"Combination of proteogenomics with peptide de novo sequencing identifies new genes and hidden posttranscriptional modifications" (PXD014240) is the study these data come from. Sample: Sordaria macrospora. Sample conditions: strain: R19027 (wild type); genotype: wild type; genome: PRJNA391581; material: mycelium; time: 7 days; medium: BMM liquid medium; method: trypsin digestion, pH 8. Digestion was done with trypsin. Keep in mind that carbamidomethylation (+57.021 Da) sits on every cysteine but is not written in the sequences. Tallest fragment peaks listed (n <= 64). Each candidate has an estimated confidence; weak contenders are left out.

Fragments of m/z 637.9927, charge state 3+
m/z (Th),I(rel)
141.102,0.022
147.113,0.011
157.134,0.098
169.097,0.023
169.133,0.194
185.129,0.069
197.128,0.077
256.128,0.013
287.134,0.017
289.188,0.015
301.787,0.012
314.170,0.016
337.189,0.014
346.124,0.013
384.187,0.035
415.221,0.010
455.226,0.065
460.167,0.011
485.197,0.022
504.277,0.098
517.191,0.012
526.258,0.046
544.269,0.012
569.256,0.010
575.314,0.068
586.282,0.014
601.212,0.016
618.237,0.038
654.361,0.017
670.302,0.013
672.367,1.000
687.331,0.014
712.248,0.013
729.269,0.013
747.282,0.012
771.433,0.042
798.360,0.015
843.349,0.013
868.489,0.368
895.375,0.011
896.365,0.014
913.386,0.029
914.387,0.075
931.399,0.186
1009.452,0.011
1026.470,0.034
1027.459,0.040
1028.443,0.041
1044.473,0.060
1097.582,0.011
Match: ALETGNTEDIPVPASQAAK
Estimated confidence: 0.99
Competing matches: n/a
Mods: none
Formula: C81H134N22O31
Theoretical neutral mass: 1910.9585 Da
Mass error: -1.2 ppm
Intensity explained: 89%
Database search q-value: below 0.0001
Source protein: Oxidoreductase (SMACR_07984, A0A8S8ZMN3)
Residues: 332-350
Organism: Sordaria macrospora
Precursor neutral mass: 1910.956 Da
Residues whose order the peaks leave open: A1-L2, G5-N6, E8-D9, S15-Q16
Annotation:
141.102: internal PA-CO
147.113: y1
157.134: a2
169.097: internal PA
169.133: internal PV-CO
185.129: b2
197.128: internal PV
256.128: internal PAS
287.134: internal ASQ
289.188: y3
314.170: b3
346.124: internal TED
384.187: internal PASQ
415.221: b4
455.226: internal PASQA
460.167: internal NTED
504.277: y5
526.258: internal PASQAA
569.256: b6-NH3
575.314: y6
586.282: b6
654.361: y7-H2O
670.302: b7-NH3
672.367: y7
687.331: b7
771.433: y8
798.360: b8-H2O
868.489: y9
913.386: b9-H2O
931.399: b9
1026.470: b10-H2O
1027.459: b10-NH3
1044.473: b10